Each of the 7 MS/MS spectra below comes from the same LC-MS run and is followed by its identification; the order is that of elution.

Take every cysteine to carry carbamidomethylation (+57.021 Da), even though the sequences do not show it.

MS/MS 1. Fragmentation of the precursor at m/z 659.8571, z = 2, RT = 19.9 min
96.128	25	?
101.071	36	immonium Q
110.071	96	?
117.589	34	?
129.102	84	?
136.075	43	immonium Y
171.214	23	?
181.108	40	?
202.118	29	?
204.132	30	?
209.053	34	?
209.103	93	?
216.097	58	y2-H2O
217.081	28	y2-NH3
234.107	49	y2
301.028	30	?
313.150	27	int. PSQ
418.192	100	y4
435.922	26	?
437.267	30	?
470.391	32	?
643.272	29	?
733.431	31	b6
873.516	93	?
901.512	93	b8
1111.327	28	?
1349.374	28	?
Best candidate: RKVSVYPAPSQS, 90%
Modifications: none; Neutral mass: 1317.700 Da; Order taken from the database: R1-Y6, P7-A8, P9-S10, Q11-S12

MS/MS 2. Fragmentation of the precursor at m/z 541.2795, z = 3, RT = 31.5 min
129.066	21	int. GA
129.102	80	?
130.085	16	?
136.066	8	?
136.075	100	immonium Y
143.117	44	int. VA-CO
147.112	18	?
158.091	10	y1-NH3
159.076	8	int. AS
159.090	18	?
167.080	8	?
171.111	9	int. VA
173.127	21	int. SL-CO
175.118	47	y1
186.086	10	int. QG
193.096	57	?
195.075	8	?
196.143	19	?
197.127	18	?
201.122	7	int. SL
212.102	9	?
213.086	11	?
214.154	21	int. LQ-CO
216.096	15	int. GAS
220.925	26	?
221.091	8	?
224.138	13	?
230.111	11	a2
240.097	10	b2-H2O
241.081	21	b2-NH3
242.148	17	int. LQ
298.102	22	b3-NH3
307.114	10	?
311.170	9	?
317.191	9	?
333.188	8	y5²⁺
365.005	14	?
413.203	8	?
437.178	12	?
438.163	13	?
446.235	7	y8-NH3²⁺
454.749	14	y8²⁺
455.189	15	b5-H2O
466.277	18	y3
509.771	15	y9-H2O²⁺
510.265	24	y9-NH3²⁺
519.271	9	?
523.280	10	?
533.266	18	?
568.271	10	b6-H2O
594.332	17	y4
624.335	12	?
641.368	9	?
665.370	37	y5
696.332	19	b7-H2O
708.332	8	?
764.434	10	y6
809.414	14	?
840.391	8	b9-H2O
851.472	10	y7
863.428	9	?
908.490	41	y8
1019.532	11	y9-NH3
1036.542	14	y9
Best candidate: QEGASLQGSVAQYKR, 99%
Modifications: none; Neutral mass: 1620.817 Da; Order taken from the database: Q1-L6, Y13-K14

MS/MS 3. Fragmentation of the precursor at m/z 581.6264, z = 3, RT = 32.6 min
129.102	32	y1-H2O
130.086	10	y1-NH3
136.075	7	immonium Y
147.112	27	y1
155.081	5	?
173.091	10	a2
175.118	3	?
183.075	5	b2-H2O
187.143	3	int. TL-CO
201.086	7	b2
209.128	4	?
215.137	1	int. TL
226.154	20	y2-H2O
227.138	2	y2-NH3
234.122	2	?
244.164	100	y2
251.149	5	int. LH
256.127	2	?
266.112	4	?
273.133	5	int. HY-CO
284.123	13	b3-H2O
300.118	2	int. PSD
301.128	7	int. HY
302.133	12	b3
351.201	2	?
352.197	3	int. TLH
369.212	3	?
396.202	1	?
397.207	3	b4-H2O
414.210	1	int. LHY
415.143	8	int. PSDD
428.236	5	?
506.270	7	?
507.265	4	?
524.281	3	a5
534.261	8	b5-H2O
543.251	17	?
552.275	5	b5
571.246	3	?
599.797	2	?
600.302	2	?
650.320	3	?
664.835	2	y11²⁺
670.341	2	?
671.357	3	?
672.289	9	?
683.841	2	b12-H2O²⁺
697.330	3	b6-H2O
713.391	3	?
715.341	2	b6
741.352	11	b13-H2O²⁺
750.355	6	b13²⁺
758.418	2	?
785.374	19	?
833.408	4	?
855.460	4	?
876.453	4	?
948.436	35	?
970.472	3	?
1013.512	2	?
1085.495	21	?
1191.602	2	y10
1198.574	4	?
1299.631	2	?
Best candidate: EATLHYLTRPSDDPK, 99%
Modifications: none; Neutral mass: 1741.857 Da; Order taken from the database: E1-A2, L7-D13

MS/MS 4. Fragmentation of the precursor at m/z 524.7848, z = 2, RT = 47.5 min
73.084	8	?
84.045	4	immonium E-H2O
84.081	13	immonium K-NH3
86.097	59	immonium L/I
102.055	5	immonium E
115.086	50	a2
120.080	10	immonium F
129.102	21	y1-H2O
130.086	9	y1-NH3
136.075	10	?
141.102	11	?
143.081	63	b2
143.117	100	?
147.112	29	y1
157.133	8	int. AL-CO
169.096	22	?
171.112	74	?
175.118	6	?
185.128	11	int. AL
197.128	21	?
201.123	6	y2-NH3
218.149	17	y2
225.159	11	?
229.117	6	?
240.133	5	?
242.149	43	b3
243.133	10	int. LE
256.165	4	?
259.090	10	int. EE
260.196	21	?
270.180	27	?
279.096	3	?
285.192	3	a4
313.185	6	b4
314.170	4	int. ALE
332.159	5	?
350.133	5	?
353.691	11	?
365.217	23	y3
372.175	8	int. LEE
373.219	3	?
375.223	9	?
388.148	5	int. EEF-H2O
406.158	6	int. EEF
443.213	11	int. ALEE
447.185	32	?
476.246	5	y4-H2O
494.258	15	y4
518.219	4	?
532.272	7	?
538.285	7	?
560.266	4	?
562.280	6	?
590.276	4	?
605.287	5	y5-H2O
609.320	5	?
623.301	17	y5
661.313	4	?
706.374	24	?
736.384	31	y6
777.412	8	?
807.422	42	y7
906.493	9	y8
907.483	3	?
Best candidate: AAVALEEFAK, 99%
Modifications: none; Neutral mass: 1047.555 Da; Order taken from the database: none
Apparently also in the isolation window: GLVAPAYDLK [z=2] - 171.11 [b2], 260.20 [y2], 270.18 [b3], 375.22 [y3], 538.29 [y4], 609.32 [y5], 706.37 [y6], 777.41 [y7]

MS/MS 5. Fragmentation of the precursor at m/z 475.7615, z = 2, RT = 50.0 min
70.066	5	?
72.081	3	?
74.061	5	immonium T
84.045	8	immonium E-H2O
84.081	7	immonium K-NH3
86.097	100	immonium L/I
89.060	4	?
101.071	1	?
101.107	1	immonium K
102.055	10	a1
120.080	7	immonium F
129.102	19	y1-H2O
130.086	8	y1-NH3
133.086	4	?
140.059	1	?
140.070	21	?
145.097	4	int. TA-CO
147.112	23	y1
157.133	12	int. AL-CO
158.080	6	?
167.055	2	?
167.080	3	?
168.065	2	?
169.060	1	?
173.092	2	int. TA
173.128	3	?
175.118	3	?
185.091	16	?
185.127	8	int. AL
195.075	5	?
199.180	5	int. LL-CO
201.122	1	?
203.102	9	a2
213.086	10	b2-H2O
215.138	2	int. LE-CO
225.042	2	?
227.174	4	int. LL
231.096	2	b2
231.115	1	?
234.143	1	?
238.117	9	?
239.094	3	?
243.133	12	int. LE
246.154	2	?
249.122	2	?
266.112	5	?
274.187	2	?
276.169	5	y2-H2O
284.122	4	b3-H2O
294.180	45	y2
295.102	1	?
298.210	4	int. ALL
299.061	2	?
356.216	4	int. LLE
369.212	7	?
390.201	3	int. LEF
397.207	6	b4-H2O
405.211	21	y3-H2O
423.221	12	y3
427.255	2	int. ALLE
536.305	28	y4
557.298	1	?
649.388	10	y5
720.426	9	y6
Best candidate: ETALLEFK, 99%
Modifications: none; Neutral mass: 949.508 Da; Order taken from the database: E1-T2

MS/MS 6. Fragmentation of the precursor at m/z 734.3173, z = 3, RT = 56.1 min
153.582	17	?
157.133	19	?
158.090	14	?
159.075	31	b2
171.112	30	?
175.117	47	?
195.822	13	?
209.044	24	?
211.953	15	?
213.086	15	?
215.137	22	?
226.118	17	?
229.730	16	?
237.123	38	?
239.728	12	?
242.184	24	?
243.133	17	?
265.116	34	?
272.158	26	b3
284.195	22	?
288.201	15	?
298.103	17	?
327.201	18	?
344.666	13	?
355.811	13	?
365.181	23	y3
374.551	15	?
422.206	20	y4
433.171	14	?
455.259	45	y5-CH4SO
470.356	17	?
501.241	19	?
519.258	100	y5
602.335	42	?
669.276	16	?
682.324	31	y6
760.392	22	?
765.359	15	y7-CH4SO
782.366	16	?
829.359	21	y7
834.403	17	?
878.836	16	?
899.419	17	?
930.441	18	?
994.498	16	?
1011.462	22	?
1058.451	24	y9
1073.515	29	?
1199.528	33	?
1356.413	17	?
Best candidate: SAIEGETYEYTQM(+15.99)YPGM(+15.99)AK, 90%
Modifications: oxidation on M13 and oxidation on M17; Neutral mass: 2199.930 Da; Order taken from the database: S1-A2, E4-Y10, T11-Q12, M17-K19

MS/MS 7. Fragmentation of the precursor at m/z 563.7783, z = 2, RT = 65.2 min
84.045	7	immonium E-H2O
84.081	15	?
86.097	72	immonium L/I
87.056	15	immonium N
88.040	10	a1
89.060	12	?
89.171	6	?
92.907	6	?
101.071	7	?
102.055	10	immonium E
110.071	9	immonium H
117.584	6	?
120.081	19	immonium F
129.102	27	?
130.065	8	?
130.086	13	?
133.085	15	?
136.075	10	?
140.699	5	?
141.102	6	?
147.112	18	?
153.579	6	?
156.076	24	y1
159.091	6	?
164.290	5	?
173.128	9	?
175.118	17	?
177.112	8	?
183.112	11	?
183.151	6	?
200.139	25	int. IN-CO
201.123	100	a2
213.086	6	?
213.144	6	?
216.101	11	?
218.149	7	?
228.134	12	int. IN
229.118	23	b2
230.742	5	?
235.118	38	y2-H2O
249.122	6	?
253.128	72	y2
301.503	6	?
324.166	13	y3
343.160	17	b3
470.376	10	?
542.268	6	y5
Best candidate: DINIEFAAPH, 99%
Modifications: none; Neutral mass: 1125.542 Da; Order taken from the database: D1-I2, I4-E5, F6-A7

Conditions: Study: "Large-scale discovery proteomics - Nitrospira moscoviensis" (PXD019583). Sample species: Nitrospira moscoviensis. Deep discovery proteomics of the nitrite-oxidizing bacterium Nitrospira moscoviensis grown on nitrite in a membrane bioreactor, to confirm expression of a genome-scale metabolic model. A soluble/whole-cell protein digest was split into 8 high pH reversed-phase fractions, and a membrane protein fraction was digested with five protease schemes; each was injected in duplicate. Recorded for this sample: run type: fraction series; strain: M-1; genome: NZ_CP011801.1; material: cells; medium: NOB mineral salts medium with nitrite; setting: membrane bioreactor, steady state; extract: soluble protein fraction, high pH reversed-phase fractionated; fraction: high pH fraction 3. The sample was digested using trypsin. Instrument: Q Exactive.